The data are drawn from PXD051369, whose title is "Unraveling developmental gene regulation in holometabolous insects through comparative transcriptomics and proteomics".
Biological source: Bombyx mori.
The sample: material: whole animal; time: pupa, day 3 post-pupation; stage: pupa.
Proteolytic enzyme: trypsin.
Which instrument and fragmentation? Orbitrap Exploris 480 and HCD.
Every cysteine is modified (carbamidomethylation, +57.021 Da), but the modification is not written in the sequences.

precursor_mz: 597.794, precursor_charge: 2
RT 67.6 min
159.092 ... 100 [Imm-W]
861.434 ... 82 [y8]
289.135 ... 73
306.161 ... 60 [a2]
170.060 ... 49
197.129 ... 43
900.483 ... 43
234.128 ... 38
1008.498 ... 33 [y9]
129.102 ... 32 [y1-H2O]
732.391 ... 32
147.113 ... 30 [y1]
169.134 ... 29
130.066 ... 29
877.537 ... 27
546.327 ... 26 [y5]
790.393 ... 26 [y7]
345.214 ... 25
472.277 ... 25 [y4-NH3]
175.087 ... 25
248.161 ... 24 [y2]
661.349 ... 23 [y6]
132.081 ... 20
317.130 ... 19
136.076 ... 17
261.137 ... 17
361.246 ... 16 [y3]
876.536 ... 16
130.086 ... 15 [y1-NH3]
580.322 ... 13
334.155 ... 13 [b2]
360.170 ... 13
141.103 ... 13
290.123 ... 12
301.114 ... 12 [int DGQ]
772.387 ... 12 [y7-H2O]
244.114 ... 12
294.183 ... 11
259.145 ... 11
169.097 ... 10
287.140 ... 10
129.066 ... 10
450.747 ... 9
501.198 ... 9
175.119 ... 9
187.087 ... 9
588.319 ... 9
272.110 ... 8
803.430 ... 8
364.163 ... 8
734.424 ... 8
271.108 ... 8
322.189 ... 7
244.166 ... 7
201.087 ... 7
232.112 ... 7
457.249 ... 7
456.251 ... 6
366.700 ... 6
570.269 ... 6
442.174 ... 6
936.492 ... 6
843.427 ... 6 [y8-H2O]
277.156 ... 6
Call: WFAEDGQLTK - confident
Modifications: none | Elemental formula: C55H79N13O17 | Calculated mass: 1193.5717 Da | Matched intensity: 41% | Protein: Spondin-1 (A0A8R2ALG5) | Location: 150-159 | Protein's organism: Bombyx mori | Observed mass: 1193.573 Da